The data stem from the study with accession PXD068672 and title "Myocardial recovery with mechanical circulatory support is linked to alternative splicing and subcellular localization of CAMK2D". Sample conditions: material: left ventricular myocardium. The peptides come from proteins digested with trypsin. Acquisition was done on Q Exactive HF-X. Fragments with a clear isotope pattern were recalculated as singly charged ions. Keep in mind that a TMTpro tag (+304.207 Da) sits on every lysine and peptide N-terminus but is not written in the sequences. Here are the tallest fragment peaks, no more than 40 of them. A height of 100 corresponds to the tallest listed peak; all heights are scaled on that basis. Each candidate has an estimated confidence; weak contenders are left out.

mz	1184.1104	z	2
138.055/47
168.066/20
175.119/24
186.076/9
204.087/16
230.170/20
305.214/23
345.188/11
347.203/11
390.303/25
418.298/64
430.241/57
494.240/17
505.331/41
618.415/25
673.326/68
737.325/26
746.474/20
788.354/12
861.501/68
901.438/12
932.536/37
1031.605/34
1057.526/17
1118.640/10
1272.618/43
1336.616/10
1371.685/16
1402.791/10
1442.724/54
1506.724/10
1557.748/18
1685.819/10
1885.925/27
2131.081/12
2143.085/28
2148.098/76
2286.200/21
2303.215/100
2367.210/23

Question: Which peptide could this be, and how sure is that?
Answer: LSLQDAVSQGVIDQDM[Oxidation]ATR
Confidence: very high, 99%

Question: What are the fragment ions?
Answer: 175.119 y1 | 305.214 whole tag | 347.203 y3 | 390.303 a1 | 418.298 b1 | 430.241 y4-CH4SO | 494.240 y4 | 505.331 b2 | 618.415 b3 | 673.326 y6-CH4SO | 737.325 y6 | 746.474 b4 | 788.354 y7-CH4SO | 861.501 b5 | 901.438 y8-CH4SO | 932.536 b6 | 1031.605 b7 | 1057.526 y10-CH4SO | 1118.640 b8 | 1272.618 y12-CH4SO | 1336.616 y12 | 1371.685 y13-CH4SO | 1402.791 b11 | 1442.724 y14-CH4SO | 1506.724 y14 | 1557.748 y15-CH4SO | 1685.819 y16-CH4SO | 1885.925 y18-CH4SO | 2367.210 parent

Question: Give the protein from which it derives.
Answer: Desmoplakin (DSP, P15924), residues 2669 to 2687.

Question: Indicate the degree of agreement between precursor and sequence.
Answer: Error -0.4 ppm vs. calculated m/z 1184.1109.

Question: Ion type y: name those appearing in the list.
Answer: y1, y3, y4, y6, y12 and y14.

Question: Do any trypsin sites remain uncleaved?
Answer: None present.